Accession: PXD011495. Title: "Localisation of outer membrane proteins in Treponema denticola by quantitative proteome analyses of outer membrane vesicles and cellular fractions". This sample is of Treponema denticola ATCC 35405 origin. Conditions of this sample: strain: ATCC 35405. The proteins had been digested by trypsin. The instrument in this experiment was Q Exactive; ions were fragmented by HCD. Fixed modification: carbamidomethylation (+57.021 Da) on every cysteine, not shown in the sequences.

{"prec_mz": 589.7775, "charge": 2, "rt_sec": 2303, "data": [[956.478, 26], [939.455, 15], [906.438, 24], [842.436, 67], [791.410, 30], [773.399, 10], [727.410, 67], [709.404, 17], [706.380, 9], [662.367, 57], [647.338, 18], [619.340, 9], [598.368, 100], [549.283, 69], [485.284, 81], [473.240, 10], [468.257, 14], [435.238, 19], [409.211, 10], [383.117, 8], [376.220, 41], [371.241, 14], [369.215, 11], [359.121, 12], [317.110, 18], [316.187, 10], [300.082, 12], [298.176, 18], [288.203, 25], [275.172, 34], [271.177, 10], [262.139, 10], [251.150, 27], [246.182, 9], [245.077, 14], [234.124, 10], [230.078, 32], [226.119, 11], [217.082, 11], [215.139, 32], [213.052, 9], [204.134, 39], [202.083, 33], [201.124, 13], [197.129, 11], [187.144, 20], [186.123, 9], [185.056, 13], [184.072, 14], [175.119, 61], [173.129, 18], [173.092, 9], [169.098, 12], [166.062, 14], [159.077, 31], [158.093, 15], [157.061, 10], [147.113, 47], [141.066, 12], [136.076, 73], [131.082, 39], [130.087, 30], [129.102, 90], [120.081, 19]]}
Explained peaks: y1 at 175.119, y2 at 288.203, y3 at 435.238, y4 at 549.283, y5 at 662.367, y6 at 791.410, y7 at 906.438, b2 at 159.077, y1-NH3 at 158.093, y2-NH3 at 271.177, y3-CH4SO at 371.241, y4-CH4SO at 485.284, y5-CH4SO at 598.368, y6-CH4SO at 727.410, y6-H2O at 773.399, y7-CH4SO at 842.436, y8-CH4SO at 956.478, b2-H2O at 141.066, a2 at 131.082, SND internal at 317.110, NDE internal at 359.121
Best candidate: ASNDELNM(+15.99)LR (near certain)
Modifications: oxidation on M8 | Chemical formula: C46H79N15O19S | Precursor mass error: +0.6 ppm | Cleavages seen: 8 of 9 | Protein match: Outer membrane protein, putative (TDE_2602, Q73JH3) | Position in protein: 106-115 | Observed mass: 1177.540 Da